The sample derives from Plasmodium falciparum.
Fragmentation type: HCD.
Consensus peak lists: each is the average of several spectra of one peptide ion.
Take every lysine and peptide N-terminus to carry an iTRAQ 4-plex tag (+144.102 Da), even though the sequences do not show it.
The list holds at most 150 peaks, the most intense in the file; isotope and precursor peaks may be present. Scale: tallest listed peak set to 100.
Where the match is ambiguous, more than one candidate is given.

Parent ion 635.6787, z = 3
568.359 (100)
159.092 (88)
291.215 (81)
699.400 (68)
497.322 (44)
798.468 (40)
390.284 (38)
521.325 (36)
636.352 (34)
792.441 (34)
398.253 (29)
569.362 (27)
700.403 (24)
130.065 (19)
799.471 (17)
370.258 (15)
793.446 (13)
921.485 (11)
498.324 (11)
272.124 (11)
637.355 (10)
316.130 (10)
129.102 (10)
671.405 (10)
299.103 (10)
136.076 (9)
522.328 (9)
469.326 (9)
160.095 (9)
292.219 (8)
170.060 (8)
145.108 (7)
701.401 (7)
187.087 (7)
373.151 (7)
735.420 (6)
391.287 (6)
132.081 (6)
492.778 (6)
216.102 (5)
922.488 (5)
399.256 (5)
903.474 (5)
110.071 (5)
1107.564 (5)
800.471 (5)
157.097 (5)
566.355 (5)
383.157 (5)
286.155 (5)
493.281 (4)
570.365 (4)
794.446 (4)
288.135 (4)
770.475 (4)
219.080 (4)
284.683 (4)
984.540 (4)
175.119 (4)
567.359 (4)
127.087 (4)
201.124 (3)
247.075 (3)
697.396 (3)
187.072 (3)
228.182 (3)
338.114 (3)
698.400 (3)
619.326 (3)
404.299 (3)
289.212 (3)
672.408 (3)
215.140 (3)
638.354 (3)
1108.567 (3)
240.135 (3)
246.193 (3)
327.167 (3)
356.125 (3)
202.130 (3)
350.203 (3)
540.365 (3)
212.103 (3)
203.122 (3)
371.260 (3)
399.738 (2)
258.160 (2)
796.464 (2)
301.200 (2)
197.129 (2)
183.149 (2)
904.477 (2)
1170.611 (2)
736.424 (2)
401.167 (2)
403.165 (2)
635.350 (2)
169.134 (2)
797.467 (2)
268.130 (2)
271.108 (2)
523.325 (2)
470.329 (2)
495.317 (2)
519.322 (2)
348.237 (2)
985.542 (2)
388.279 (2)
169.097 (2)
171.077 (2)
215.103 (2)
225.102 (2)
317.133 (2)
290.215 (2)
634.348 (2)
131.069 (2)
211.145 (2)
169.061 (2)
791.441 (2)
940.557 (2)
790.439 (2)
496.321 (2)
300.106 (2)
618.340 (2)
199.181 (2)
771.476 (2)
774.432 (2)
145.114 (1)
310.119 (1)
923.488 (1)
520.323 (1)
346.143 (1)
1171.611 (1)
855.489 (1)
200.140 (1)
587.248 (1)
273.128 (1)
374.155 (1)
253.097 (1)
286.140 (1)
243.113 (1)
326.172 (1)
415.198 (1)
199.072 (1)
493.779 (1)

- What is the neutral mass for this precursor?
  Neutral mass: 1904.014 Da; formula: (m/z − 1.00728) × 3.

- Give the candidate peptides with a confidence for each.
  * GPVVAMVWEGVDMVK (confidence 99%)

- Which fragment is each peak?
  568.359: b5
159.092: immonium W
291.215: y1
699.400: b6
497.322: b4
798.468: b7
390.284: y2
521.325: y3
792.441: y6
398.253: b3
569.362: b5 M+1
700.403: b6 M+1
799.471: b7 M+1
370.258: a3
793.446: y6 M+1
921.485: y7
498.324: b4 M+1
272.124: internal-GVD
316.130: internal-WE
129.102: internal-GV-CO
671.405: a6
522.328: y3 M+1
469.326: a4
160.095: immonium W M+1
292.219: y1 M+1
145.108: whole tag
701.401: b6 M+2
373.151: internal-WEG
735.420: y5
391.287: y2 M+1
922.488: y7 M+1
399.256: b3 M+1
903.474: y7-H2O
1107.564: y8
800.471: b7 M+2
157.097: internal-GV
286.155: internal-VW
570.365: b5 M+2
794.446: y6 M+2
288.135: internal-WE-CO
770.475: a7
219.080: internal-DM-CO
984.540: b8
247.075: internal-DM
187.072: internal-EG
619.326: y4-NH3
672.408: a6 M+1
1108.567: y8 M+1
202.130: b1
540.365: a5
371.260: a3 M+1
258.160: internal-VW-CO
197.129: internal-PV
904.477: y7-H2O M+1
1170.611: b10
736.424: y5 M+1
401.167: internal-EGVD
403.165: internal-GVDM
169.134: internal-PV-CO
268.130: internal-EGV-H2O
523.325: y3 M+2
470.329: a4 M+1
985.542: b8 M+1
215.103: internal-VD
317.133: internal-WE M+1
169.061: internal-EG-H2O
618.340: y4-H2O
771.476: a7 M+1
774.432: y6-H2O
923.488: y7 M+2
346.143: internal-VDM
1171.611: b10 M+1
273.128: internal-GVD M+1
374.155: internal-WEG M+1
286.140: internal-EGV
415.198: internal-VWE

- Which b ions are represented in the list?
  b1, b3, b4, b5, b6, b7, b8 and b10.